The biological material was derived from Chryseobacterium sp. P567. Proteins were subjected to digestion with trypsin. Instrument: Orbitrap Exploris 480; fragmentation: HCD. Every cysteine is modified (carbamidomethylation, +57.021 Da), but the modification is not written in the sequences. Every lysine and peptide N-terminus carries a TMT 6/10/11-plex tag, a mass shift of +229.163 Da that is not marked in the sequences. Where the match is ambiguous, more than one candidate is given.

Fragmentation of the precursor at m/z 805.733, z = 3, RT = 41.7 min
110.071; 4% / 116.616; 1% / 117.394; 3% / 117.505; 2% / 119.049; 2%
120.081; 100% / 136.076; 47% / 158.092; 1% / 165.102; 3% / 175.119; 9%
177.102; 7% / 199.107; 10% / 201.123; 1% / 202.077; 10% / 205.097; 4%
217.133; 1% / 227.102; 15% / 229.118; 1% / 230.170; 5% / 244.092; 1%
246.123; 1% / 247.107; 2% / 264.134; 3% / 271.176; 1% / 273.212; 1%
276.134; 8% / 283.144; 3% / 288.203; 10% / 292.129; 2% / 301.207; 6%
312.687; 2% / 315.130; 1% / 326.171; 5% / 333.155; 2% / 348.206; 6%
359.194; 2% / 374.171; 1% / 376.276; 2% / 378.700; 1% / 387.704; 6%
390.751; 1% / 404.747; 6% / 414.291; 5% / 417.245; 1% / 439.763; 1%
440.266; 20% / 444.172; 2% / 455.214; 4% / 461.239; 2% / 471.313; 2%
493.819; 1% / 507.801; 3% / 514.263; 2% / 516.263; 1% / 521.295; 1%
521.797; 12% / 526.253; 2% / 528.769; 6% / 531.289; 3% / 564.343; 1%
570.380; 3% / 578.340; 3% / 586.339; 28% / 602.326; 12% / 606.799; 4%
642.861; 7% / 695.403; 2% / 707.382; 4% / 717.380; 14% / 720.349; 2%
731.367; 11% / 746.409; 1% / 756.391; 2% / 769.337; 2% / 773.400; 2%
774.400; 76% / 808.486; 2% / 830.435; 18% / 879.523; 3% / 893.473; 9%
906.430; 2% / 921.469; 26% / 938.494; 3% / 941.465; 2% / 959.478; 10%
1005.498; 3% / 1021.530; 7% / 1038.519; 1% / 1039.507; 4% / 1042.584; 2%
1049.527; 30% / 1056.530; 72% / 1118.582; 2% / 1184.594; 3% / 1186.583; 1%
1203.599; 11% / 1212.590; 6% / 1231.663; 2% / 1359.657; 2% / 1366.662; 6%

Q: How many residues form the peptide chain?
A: 19 residues in total.

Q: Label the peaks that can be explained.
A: y1 (175.119); y2 (288.203); y3 (417.245); y4 (531.289); y5 (602.326); y6 (731.367); y7 (830.435); y8 (959.478); y9 (1056.530); y9^2 (528.769); y10 (1203.599); y11 (1366.662); b1 (301.207); b2 (414.291); b3 (471.313); b4 (586.339); b5 (717.380); b6 (774.400); b7 (921.469); b8 (1049.527); b9 (1212.590); b10 (1359.657); y1-NH3 (158.092); y2-NH3 (271.176); y4-NH3 (514.263); y8-H2O (941.465); y9-H2O (1038.519); y9-NH3 (1039.507); y15-H2O^2 (906.430); b6-H2O (756.391); a1 (273.212); a6 (746.409); a7 (893.473); a8 (1021.530); a9 (1184.594); internal GF-CO (177.102); internal PE-CO (199.107); internal EV-CO (201.123); internal GF (205.097); internal PE (227.102); internal EV (229.118); internal NE (244.092); internal QY-CO (264.134); internal FQ (276.134); internal QY (292.129); internal EAN (315.130); internal PEV (326.171); internal GFQ (333.155); internal FPE (374.171); internal EANE (444.172); internal PEVE (455.214); internal PEVEA (526.253); imm(F) (120.081); imm(Y) (136.076); cleaved tag (230.170)

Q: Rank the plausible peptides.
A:
#1 AIGDMGFQYFPEVEANEIR (0.99)

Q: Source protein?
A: Universal stress protein (EG352_10840, A0A1Z3W4T2, Chryseobacterium indologenes), residues 45 to 63; it is shared, with other genes numbering 1.